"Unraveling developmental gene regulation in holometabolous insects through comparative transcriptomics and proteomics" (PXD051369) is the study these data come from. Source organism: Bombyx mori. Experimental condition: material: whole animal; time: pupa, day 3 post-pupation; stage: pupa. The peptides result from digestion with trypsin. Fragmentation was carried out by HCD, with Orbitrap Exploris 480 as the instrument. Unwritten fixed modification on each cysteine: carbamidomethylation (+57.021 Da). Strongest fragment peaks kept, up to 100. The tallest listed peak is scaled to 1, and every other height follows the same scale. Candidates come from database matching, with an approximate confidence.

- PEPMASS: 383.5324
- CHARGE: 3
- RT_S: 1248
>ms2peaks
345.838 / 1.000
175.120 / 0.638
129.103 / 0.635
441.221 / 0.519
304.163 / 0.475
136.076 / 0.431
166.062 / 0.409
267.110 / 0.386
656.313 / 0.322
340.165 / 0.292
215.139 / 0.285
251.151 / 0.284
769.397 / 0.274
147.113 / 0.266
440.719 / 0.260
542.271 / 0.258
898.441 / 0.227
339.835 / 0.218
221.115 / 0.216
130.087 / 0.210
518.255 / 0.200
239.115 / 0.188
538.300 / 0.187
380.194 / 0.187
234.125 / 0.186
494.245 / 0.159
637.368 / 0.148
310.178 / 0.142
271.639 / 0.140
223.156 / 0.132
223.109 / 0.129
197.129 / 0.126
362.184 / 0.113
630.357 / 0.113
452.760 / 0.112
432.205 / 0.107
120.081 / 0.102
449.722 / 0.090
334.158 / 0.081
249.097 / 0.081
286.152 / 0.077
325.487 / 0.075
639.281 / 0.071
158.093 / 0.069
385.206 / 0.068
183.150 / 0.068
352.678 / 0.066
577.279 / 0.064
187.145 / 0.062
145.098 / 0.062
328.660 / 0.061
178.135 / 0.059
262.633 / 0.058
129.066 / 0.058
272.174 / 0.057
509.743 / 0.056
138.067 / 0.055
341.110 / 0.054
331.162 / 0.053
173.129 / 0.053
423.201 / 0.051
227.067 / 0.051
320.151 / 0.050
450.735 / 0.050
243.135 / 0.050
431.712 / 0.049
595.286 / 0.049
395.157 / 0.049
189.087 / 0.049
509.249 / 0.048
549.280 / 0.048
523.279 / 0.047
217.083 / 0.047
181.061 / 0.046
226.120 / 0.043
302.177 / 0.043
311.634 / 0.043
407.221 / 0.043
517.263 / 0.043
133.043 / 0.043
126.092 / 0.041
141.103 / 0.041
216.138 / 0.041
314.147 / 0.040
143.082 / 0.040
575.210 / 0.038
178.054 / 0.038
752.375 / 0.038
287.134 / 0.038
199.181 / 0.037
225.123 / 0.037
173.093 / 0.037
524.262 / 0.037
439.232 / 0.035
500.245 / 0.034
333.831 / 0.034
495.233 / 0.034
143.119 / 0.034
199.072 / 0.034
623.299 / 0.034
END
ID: IHELNTHER
Reliability: 99%
Modified residues: none
Calculated mass: 1147.5734 Da
Precursor error: +1.7 ppm
Explained intensity: 45%
Cleavages seen: 8 of 8
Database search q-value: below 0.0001
Protein: Cysteine proteinase (A0A8R2C5E0)
Protein's organism: Bombyx mori
Neutral mass: 1147.575 Da
Peak assignments: {"y(1)-NH3": 158.093, "y(1)": 175.120, "y(3)++": 221.115, "a(2)": 223.156, "b(2)": 251.151, "y(4)-H2O++": 262.633, "y(4)++": 271.639, "y(2)-H2O": 286.152, "y(2)-NH3": 287.134, "y(2)": 304.163, "y(5)-NH3++": 320.151, "y(5)++": 328.660, "y(8)+++": 345.838, "b(3)-H2O": 362.184, "b(3)": 380.194, "y(6)++": 385.206, "y(7)-H2O++": 440.719, "y(3)": 441.221, "y(7)++": 449.722, "y(8)-H2O++": 509.249, "y(8)-NH3++": 509.743, "y(8)++": 518.255, "y(4)-H2O": 524.262, "y(4)": 542.271, "y(5)-NH3": 639.281, "y(5)": 656.313, "y(6)-NH3": 752.375, "y(6)": 769.397, "y(7)": 898.441}